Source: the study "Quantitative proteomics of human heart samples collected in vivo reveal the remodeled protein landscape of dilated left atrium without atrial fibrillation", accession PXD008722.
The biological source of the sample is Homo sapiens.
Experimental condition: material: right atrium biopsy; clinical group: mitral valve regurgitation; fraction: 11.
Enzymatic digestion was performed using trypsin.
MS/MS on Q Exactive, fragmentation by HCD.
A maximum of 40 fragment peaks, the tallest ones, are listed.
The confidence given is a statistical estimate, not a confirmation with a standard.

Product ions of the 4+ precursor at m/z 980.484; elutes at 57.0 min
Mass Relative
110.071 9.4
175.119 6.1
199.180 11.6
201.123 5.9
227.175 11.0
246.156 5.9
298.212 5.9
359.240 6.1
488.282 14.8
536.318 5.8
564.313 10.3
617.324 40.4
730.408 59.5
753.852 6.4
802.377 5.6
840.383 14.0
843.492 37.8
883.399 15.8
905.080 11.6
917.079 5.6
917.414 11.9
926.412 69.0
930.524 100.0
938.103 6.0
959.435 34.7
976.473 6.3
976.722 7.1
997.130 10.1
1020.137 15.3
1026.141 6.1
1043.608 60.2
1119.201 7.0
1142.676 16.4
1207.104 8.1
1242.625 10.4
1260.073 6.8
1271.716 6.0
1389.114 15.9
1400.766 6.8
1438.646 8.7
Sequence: LLAEHGGGM[Oxidation]DSLTHAGQRPC[Carbamidomethyl]DLADEEVLSLLEELAR
Confidence in the match: probable
Competing matches: n/a
Modified residues: oxidation on M9 and carbamidomethylation on C20
Formula: C164H268N48O59S2
Monoisotopic mass: 3917.8888 Da
Intensity explained: 90%
Protein: Protein phosphatase 1 regulatory subunit 12C (PPP1R12C, Q9BZL4)
Taxon: Homo sapiens
Annotation:
175.119	y1
246.156	y2
359.240	y3
488.282	y4
617.324	y5
730.408	y6
843.492	y7
930.524	y8
1043.608	y9
1142.676	y10
1271.716	y11
1400.766	y12
1207.104	y21²⁺
1242.625	y22²⁺
1119.201	y31³⁺
227.175	b2
298.212	b3
564.313	b5
753.852	b15²⁺
1260.073	b24²⁺
840.383	b24³⁺
883.399	b25³⁺
1389.114	b26²⁺
926.412	b26³⁺
1438.646	b27²⁺
959.435	b27³⁺
997.130	b28³⁺
1026.141	b29³⁺
199.180	a2
536.318	a5
201.123	SL internal
110.071	immonium H